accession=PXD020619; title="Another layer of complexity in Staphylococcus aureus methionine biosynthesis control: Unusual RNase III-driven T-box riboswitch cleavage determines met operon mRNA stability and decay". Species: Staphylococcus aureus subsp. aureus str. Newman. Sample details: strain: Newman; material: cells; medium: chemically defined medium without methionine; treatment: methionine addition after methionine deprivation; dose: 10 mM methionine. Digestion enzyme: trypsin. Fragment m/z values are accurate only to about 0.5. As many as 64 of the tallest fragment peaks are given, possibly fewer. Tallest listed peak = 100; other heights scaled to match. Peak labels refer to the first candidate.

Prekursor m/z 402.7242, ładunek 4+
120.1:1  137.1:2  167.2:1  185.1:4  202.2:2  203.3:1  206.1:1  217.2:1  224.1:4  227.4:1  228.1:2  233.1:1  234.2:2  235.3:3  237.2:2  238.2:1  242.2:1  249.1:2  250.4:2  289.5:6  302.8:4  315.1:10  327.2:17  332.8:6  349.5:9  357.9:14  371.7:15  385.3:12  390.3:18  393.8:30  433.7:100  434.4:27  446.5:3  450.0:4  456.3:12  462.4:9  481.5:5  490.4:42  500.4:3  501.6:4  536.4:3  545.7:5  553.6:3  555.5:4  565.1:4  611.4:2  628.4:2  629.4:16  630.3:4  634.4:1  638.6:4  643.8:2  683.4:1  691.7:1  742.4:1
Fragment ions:
| m/z | ion |
|---|---|
| 185.1 | y1 |
| 332.8 | y5^2 |
| 390.3 | y6^2 |
| 433.7 | y7^2 |
| 490.4 | y8^2 |
| 327.2 | y8^3 |
| 462.4 | y11^3 |
| 224.1 | b2 |
| 500.4 | b4 |
| 315.1 | b5^2 |
| 371.7 | b6^2 |
| 611.4 | b5-H2O |
| 629.4 | b5 or b11^2 |
Sequence: SK[Label:13C(6)15N(2)]FEELSDSLIR[Label:13C(6)15N(4)]R[Label:13C(6)15N(4)] (near certain)
Modified residues: a heavy SILAC label on K2, a heavy SILAC label on R12 and a heavy SILAC label on R13 | Formula: C50[13C]18H114N10[15N]10O23 | Calculated monoisotopic mass: 1606.8673 Da | Error: +0.2 ppm | Matched intensity: 56% | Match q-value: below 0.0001 | From protein: Chaperone protein DnaK (dnaK, A6QHC3) | Position in protein: 273-285 | Species: Staphylococcus aureus | Measured neutral mass: 1606.868 Da